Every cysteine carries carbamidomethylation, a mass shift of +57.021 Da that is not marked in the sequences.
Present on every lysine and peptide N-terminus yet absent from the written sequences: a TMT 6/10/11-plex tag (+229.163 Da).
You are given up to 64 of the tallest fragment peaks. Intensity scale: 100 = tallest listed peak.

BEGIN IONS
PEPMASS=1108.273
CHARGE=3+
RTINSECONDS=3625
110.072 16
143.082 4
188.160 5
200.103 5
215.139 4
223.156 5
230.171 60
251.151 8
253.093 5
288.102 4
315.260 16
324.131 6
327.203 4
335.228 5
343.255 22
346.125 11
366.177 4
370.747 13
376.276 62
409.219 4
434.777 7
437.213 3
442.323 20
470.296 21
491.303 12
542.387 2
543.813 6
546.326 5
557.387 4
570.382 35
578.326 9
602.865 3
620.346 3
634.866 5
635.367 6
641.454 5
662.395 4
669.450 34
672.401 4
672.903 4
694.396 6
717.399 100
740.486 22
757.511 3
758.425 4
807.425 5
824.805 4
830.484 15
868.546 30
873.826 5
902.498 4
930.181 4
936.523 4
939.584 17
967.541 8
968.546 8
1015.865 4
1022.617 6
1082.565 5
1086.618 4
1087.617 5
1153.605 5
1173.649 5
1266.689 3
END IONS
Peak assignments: 376.276 is y1, 491.303 is y2, 620.346 is y3, 717.399 is y4, 830.484 is y5, 967.541 is y6, 1082.565 is y7, 1153.605 is y8, 1266.689 is y9, 343.255 is b1, 442.323 is b2, 570.382 is b3, 669.450 is b4, 740.486 is b5, 868.546 is b6, 939.584 is b7, 1086.618 is b8, 1173.649 is b9, 1022.617 is b8-CH4SO, 315.260 is a1, 542.387 is a3, 641.454 is a4, 143.082 is internal-AA, 200.103 is internal-AQ, 215.139 is internal-LT, 223.156 is internal-HL-CO, 251.151 is internal-HL, 253.093 is internal-DH, 324.131 is internal-ADH, 327.203 is internal-VQV, 346.125 is internal-TED, 366.177 is internal-DHL, 437.213 is internal-LADH, 110.072 is imm H, 230.171 is tag ion, 968.546 is y6 isotope, 1087.617 is b8 isotope
Candidate sequences:
1) IVQVAQAM(+15.99)SLTEDVLAAALADHLPEDK, confident
Modified residues: oxidation on M8; Explained intensity: 79%; Backbone bonds with an ion: 18 of 26; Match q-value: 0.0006; Protein's organism: Mus musculus

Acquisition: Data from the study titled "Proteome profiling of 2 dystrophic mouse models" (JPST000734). Sample species: Mus musculus. Sample details: strain: C57BL/6 background; material: tibialis anterior muscle; health: mixed: healthy and Duchenne muscular dystrophy models; multiplexed genotypes: wild type, mdx, mdx52 (3 mice each); fraction: IEF fraction 24. enzyme=trypsin. Fragmentation was carried out by HCD, with Q Exactive as the instrument.